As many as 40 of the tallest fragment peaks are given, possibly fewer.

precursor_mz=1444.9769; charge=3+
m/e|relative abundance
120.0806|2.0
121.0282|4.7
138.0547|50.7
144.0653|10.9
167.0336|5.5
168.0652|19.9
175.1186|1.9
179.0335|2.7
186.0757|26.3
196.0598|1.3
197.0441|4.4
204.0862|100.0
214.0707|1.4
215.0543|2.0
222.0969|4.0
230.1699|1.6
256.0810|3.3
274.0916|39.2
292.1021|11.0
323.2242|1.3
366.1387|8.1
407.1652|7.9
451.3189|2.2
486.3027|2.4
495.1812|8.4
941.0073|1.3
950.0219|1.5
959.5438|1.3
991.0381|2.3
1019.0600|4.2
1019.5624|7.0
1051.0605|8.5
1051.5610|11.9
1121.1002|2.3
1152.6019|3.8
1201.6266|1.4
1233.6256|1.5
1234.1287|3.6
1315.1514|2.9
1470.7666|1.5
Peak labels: 204.0862 [oxonium HexNAc]; 138.0547 [oxonium HexNAc fragment]; 274.0916 [oxonium NeuAc-H2O]; 186.0757 [oxonium HexNAc-H2O]; 168.0652 [oxonium HexNAc-2H2O]; 1051.5610 [Y1^2 iso1]; 292.1021 [oxonium NeuAc]; 144.0653 [oxonium HexNAc fragment]; 1051.0605 [Y1^2]; 366.1387 [oxonium HexHexNAc]; 1152.6019 [b8]; 1234.1287 [Y3^2 iso1]; 486.3027 [y4]; 120.0806 [imm(F)]; 175.1186 [y1]; 1233.6256 [Y3^2]
Rank 1: [+304.2071]-M[+15.9949]IENGSLSFLPTLR, glycosylated (about 2434 Da of glycan, composition uncertain), taking the precursor as the M+1 isotope peak
Conf.: fairly confident, 90%
Measured neutral mass: 4331.909 Da

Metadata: The specimen is from Homo sapiens. Proteolysis was carried out with trypsin. Fragmentation was carried out by HCD, with Orbitrap Exploris 480 as the instrument.